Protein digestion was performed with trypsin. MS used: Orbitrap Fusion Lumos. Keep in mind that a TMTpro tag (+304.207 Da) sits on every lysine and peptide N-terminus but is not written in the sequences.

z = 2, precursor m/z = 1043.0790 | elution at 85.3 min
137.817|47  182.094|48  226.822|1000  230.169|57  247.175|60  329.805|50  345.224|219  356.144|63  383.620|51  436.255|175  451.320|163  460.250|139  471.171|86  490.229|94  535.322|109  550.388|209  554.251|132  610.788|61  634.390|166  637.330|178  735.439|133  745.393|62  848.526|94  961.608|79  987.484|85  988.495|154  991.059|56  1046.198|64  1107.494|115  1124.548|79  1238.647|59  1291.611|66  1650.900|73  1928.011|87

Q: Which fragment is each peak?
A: 345.224: y3; 436.255: b1; 460.250: y4; 535.322: b2; 634.390: b3; 735.439: b4; 848.526: b5; 961.608: b6; 987.484: y9; 1124.548: y10

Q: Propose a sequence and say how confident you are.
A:
1. MVVTLIHPIAMDDGLR (99%)

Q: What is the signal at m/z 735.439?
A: That's b4 at m/z 735.439, in other words the first 4 residues (MVVT), charge 1+.

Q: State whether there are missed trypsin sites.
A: Missed cleavages: none.